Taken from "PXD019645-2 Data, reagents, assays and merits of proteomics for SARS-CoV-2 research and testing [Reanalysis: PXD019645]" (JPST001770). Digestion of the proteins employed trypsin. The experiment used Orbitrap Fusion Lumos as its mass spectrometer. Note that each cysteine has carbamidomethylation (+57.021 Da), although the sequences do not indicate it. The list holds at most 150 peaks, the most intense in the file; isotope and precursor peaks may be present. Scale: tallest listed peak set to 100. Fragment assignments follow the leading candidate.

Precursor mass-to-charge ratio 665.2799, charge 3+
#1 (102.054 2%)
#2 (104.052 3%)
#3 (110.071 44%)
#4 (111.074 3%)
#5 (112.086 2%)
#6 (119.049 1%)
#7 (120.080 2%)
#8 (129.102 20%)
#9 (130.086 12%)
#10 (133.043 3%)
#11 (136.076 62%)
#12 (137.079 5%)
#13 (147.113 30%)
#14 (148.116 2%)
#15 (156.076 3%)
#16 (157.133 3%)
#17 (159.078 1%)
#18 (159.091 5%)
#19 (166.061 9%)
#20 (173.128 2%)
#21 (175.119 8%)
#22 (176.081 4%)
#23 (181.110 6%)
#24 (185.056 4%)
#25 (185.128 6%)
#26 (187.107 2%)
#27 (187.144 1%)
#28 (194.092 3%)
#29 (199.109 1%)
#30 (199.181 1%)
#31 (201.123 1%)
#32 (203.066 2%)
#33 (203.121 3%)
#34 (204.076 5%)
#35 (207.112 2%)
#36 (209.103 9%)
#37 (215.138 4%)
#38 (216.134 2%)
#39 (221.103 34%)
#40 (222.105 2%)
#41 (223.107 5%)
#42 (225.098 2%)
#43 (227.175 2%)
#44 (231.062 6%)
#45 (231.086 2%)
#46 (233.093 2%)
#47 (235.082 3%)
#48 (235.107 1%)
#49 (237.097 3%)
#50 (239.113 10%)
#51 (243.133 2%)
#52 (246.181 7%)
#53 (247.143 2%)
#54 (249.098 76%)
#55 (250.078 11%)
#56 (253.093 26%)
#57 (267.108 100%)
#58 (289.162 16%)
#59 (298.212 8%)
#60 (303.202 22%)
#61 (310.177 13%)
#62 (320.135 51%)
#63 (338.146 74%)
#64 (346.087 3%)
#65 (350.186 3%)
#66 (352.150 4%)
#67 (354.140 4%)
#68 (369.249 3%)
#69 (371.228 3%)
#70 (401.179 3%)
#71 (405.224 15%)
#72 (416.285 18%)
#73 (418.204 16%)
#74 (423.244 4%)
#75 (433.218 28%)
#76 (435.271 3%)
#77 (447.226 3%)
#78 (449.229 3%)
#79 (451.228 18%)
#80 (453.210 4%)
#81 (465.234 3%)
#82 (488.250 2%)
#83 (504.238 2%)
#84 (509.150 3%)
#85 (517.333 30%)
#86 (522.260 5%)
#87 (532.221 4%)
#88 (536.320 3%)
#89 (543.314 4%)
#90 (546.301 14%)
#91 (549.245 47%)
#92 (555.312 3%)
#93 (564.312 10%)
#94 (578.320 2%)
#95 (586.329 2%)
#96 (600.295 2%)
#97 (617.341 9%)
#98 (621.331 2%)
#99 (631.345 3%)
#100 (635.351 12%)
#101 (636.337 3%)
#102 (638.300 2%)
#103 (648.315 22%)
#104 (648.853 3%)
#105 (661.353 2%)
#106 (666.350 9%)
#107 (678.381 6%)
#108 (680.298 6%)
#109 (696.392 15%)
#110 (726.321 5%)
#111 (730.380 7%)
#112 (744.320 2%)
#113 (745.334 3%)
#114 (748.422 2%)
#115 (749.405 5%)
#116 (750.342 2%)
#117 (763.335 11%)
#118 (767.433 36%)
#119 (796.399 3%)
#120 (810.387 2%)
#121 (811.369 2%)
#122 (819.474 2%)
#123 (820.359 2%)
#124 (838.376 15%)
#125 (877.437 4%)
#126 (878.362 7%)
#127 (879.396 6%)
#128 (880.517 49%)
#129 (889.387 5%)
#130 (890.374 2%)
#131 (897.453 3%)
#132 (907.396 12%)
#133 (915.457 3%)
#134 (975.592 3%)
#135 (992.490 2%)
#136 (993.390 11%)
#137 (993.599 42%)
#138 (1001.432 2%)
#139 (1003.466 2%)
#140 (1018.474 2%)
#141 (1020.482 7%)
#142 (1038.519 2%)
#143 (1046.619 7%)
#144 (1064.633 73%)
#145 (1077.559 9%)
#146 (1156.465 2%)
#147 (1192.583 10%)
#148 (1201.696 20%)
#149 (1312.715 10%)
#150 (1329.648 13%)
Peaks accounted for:
ion	m/z
y1	175.12
y2	289.16
y3	418.20
y4	549.25
y5	648.32
y6	763.34
y7	878.36
y8	993.39
y9	1156.47
b2	216.13
b5	680.30
b7	838.38
b8	1001.43
y3-17	401.18
y4-17	532.22
y6-18	745.33
b2-17	199.11
b7-18	820.36
E immonium	102.05
M immonium	104.05
R-17 immonium	112.09
Y immonium	136.08
W immonium	159.09
Y immonium isotope	137.08
Best hit: KSYWDSAYDDDVMENR - 99%
Modifications: none
Molecular formula: C85H120N22O32S
Precursor mass error: +1.0 ppm
Cleavages seen: 11 of 15
Precursor neutral mass: 1992.818 Da
Order not fixed by the main ion series: K1-S2, Y3-D5, S6-A7